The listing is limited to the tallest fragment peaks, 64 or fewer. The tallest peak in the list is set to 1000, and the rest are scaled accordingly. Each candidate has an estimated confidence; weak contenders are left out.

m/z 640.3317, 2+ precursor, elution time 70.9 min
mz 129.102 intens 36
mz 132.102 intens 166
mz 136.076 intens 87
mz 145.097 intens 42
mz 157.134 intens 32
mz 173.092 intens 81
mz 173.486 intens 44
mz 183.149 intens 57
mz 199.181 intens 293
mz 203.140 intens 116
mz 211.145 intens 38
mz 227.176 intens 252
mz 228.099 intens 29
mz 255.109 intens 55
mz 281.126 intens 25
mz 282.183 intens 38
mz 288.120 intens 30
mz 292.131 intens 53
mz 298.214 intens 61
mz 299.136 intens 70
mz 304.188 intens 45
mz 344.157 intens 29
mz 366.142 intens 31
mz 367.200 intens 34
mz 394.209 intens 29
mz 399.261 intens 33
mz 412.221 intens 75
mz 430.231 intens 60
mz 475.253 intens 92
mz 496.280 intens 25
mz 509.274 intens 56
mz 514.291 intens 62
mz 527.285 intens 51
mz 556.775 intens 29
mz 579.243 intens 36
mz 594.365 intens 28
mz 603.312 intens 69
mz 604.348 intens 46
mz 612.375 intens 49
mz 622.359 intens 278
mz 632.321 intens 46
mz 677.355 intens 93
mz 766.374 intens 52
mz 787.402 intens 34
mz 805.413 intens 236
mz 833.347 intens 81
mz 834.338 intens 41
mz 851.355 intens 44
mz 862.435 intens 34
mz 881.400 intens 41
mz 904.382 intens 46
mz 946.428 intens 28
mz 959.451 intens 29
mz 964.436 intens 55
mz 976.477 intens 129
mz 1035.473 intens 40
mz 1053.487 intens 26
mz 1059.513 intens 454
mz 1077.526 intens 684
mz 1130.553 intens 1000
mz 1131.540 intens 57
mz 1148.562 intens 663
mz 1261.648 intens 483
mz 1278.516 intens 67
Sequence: LLATDYQGNTAL
P(correct): 0.99
Molecular formula: C56H90N14O20
Mass error: +2.6 ppm
Backbone bonds with an ion: 10 of 11
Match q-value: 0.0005
Source protein: Ankyrin repeat domain-containing protein 46 (ANKRD46, Q86W74)
Protein's organism: Homo sapiens
Stretches of unproven order: none
Peak annotations: 132.102 [y1+], 136.076 [imm Y], 145.097 [internal-AT-CO], 173.092 [internal-AT], 199.181 [a2+], 203.140 [y2+], 227.176 [b2+], 288.120 [internal-ATD], 292.131 [internal-YQ], 298.214 [b3+], 304.188 [y3+], 344.157 [internal-GNTA], 399.261 [b4+], 475.253 [y5+], 496.280 [b5-H2O+], 514.291 [b5+], 603.312 [y6+], 677.355 [b6+], 766.374 [y7+], 787.402 [b7-H2O+], 805.413 [b7+], 862.435 [b8+], 881.400 [y8+], 959.451 [b9-NH3+], 964.436 [y9-H2O+], 976.477 [b9+], 1035.473 [y10-H2O+], 1053.487 [y10+], 1059.513 [b10-H2O+], 1077.526 [b10+], 1130.553 [b11-H2O+], 1131.540 [b11-NH3+], 1148.562 [b11+]

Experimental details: The analysed material came from Homo sapiens. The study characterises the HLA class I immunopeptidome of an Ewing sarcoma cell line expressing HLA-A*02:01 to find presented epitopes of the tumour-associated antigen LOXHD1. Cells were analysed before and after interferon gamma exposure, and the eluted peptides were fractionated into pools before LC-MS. Sample conditions: run type: fraction series; strain: SK-N-MC expressing HLA-A*02:01; material: cells; health: Ewing sarcoma; treatment: untreated; extract: HLA class I peptides (bb7.2 immunoprecipitation); fraction: 9. Note that the peptides were measured with no protease digestion. The measurements were made on Orbitrap Fusion.